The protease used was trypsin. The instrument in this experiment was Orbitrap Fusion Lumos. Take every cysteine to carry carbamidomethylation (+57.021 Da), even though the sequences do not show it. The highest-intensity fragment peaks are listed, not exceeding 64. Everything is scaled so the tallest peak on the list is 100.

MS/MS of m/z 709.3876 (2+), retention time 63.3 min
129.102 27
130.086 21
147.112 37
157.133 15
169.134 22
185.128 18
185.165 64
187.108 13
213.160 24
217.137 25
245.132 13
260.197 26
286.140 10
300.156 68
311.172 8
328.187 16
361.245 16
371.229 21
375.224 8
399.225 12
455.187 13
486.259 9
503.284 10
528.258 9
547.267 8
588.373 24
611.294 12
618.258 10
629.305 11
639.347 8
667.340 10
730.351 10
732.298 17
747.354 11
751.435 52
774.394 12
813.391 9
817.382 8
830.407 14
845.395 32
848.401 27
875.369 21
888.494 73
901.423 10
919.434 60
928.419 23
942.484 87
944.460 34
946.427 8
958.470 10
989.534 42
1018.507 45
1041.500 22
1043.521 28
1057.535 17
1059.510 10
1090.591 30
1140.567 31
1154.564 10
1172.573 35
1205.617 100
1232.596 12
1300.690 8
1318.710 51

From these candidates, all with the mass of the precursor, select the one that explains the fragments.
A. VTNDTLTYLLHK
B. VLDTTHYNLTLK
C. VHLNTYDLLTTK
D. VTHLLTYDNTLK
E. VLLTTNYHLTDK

B fits best.

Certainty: 99%
Peak assignments:
129.102  y(1)-H2O
130.086  y(1)-NH3
147.112  y(1)
185.165  a(2)
213.160  b(2)
260.197  y(2)
328.187  b(3)
361.245  y(3)
455.187  internal-DTTH
528.258  internal-HYNL
588.373  y(5)
639.347  a(6)
667.340  b(6)
751.435  y(6)
830.407  b(7)
888.494  y(7)
944.460  b(8)
989.534  y(8)
1057.535  b(9)
1090.591  y(9)
1140.567  b(10)-H2O
1205.617  y(10)
1300.690  y(11)-H2O
1318.710  y(11)